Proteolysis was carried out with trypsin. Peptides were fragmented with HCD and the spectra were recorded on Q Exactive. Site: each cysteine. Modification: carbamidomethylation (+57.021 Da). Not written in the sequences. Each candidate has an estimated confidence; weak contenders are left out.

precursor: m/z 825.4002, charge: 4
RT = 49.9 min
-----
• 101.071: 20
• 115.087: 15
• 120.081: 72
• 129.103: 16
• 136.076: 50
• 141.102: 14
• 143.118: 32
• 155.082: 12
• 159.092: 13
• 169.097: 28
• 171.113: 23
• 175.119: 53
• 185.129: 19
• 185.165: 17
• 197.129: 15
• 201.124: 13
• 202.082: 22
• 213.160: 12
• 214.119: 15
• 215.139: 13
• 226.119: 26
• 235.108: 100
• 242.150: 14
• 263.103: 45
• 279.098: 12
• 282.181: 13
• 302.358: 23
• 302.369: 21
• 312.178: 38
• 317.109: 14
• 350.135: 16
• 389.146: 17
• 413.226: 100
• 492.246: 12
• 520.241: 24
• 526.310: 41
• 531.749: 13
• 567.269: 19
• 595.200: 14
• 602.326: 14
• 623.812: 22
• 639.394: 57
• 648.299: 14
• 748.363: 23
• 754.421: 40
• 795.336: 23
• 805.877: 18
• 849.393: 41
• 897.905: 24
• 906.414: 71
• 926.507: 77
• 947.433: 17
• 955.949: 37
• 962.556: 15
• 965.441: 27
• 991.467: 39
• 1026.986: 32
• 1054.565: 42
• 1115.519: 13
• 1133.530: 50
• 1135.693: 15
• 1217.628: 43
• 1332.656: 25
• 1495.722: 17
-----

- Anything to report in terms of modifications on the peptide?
  Yes. Mods: oxidation on M7.

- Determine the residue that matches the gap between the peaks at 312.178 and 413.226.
  Here the gap is 101.048, a match for threonine (T) with its residue mass of 101.048.

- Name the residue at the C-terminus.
  Arginine [R].

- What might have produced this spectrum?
  DFSGLQM(ox)IGPALAAVNSDYDYQTADLITHR
Conf.: near certain
Alternative assignments: n/a

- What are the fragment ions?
  235.108 is a2+; 413.226 is y3+; 926.507 is y8+; 120.081 is imm(F); 906.414 is y15++; 639.394 is y5+; 175.119 is y1+; 1133.530 is b11+; 136.076 is imm(Y); 263.103 is b2+; 1217.628 is y10+; 1054.565 is y9+; 526.310 is y4+; 849.393 is y14++; 754.421 is y6+; 991.467 is y17++; 312.178 is y2+; 955.949 is y16++; 1026.986 is y18++; 143.118 is internal-GL-CO; 169.097 is internal-PA; 965.441 is b9+; 226.119 is internal-GPA; 1332.656 is y11+; 520.241 is b5+; 897.905 is y15-NH3++; 171.113 is internal-GL; 748.363 is y12++; 795.336 is b7+; 202.082 is internal-NS; 101.071 is imm(Q); 185.129 is internal-AL; 805.877 is y13++; 1495.722 is y12+; 389.146 is b4-H2O+; 947.433 is b9-H2O+; 350.135 is b3+; 197.129 is internal-IT-H2O; 214.119 is internal-VN; 317.109 is internal-NSD; 648.299 is b6+; 141.102 is internal-PA-CO; 242.150 is internal-LQ; 282.181 is internal-PAL; 215.139 is internal-IT; 1115.519 is b11-H2O+; 155.082 is internal-GP; 279.098 is internal-DY; 492.246 is a5+

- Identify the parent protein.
  Lpg1974 family pore-forming outer membrane protein (O6C86_10850, A0AAP3HGA8), residues 127 to 156.

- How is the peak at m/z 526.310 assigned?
  Ion y4+ is the peak at m/z 526.310: the last 4 residues (ITHR), charge 1+.

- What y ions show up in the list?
  y1, y2, y3, y4, y5, y6, y8, y9, y10, y11, y12, y13, y14, y15, y16, y17 and y18.